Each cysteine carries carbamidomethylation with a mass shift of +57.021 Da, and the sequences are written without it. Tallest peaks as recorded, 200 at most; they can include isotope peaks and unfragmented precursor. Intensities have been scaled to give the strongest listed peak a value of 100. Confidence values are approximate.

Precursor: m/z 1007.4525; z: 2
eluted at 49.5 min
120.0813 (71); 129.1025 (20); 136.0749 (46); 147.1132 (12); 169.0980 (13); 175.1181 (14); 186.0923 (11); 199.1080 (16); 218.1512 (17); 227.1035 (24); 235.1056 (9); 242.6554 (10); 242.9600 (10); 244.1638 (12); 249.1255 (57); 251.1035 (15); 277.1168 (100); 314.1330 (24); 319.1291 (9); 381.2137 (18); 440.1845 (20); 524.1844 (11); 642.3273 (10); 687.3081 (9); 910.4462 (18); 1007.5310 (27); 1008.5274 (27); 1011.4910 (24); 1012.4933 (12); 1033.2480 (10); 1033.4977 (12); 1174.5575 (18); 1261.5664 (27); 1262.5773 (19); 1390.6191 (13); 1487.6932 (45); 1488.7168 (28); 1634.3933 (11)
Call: FEYSPESYTGTELEYAK (very high)
PTMs: none | Calculated mass: 2012.8891 Da | Mass error: +0.7 ppm | Bonds covered: 10 of 16 | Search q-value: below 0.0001 | From protein: 2-isopropylmalate synthase (leuA, P9WQB3) | Protein positions: 213-229 | Species: Mycobacterium tuberculosis | Measured neutral mass: 2012.890 Da | Order taken from the database: F1-E2, E6-S7, G10-E14
Annotated peaks: 120.0813 imm. F, 129.1025 y1-H2O, 136.0749 imm. Y, 147.1132 y1, 199.1080 int. PE-CO, 218.1512 y2, 227.1035 int. PE, 235.1056 int. YA, 249.1255 a2, 251.1035 int. YS, 277.1168 b2, 314.1330 int. SPE, 381.2137 y3, 440.1845 b3, 687.3081 y12-NH3^2, 910.4462 y8, 1011.4910 y9, 1012.4933 y9 M+1, 1174.5575 y10, 1390.6191 y12, 1487.6932 y13

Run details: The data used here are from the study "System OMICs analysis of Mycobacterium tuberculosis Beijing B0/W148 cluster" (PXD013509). Organism(s): Mycobacterium tuberculosis. Conditions of this sample: material: cells; medium: Middlebrook 7H9 with OADC; extract: whole-cell lysate, in-gel trypsin digest. Proteins were subjected to digestion with trypsin. The mass spectrometer was Q Exactive.